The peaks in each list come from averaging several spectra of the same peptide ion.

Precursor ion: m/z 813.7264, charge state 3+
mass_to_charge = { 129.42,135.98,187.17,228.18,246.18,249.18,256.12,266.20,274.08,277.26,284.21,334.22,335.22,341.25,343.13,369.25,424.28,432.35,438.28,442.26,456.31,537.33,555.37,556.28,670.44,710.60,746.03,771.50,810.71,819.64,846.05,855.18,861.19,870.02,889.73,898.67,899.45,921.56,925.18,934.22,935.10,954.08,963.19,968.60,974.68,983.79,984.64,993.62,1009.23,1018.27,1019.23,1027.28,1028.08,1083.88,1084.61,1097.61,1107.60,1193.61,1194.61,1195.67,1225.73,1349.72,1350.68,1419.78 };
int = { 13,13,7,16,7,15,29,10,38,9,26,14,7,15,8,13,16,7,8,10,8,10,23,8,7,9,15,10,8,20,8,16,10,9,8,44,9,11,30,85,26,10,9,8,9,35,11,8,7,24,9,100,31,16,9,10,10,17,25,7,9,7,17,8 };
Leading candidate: DGTISVASAFAGHQEAVQDRDHK
Estimated confidence: firm
Formula: C102H159N33O37
Theoretical neutral mass: 2438.1575 Da
Share of listed intensity explained: 60%
Bond coverage: 15 of 22
Order taken from the database: D1-T3, G12-H13, A16-Q18, R20-D21, H22-K23
Fragment matches: 246.18: a3+ | 256.12: b3-H2O+ | 266.20: y2-H2O+ | 274.08: b3+ | 284.21: y2+ | 369.25: b4-H2O+ | 456.31: b5-H2O+ | 537.33: y4-H2O+ | 555.37: y4+ | 556.28: y4+ iso1 | 670.44: y5+ | 710.60: y12++ | 746.03: y13++ | 819.64: y14++ | 846.05: y15-H2O++ | 855.18: y15++ | 898.67: y16++ | 921.56: a10+ | 925.18: y17-H2O++ | 934.22: y17++ | 968.60: y8+ | 974.68: y18-H2O++ | 983.79: y18++ | 1018.27: y19-H2O++ | 1027.28: y19++ | 1083.88: y20++ | 1097.61: y9+ | 1225.73: y10+ | 1419.78: y12+

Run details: Sample from Zea mays. The fragmentation method was HCD. Fragment m/z values are accurate only to about 0.5.